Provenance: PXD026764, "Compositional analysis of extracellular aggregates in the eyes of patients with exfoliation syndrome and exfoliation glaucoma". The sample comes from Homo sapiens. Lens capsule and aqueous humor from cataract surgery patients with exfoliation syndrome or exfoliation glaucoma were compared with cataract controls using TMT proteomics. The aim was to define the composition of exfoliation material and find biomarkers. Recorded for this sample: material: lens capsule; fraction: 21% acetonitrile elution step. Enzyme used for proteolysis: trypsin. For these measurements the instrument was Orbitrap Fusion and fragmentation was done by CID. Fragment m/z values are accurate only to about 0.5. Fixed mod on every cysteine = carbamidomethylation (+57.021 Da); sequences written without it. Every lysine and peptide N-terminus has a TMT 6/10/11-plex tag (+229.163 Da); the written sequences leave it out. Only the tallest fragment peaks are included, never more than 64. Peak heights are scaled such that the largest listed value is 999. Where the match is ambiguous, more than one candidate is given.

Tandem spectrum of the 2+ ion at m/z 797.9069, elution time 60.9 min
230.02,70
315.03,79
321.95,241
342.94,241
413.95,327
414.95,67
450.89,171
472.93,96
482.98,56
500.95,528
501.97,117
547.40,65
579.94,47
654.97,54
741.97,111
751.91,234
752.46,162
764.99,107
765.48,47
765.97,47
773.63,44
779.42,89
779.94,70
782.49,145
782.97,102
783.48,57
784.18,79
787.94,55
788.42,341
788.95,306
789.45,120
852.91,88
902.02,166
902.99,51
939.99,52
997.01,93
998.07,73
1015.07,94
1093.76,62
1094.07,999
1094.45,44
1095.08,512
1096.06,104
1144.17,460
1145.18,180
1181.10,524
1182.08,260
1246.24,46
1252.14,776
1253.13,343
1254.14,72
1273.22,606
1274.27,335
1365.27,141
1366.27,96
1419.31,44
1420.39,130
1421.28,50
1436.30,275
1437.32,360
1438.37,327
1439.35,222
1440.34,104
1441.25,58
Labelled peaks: 315.03 is a1, 321.95 is y2, 342.94 is b1, 413.95 is b2, 414.95 is b2 isotope, 450.89 is y3, 472.93 is a3, 482.98 is b3-H2O, 500.95 is b3, 501.97 is b3 isotope, 547.40 is y9²⁺, 654.97 is b5, 741.97 is b6, 788.42 is prec-H2O²⁺, 852.91 is y6, 902.02 is b7, 902.99 is b7 isotope, 939.99 is y7, 997.01 is y8, 998.07 is y8 isotope, 1015.07 is b8, 1094.07 is y9, 1144.17 is b9, 1145.18 is b9 isotope, 1181.10 is y10, 1182.08 is y10 isotope, 1252.14 is y11, 1253.13 is y11 isotope, 1273.22 is b10, 1274.27 is b10 isotope, 1420.39 is b11, 1421.28 is b11 isotope
Proposed peptides:
- LASPGSCLEEFR - 0.99
Elemental formula: C66[13C]4H112N17[15N]O22S | Theoretical neutral mass: 1593.8024 Da | Precursor mass error: -2.0 ppm | Explained intensity: 65% | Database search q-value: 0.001 | Order not fixed by the main ion series: none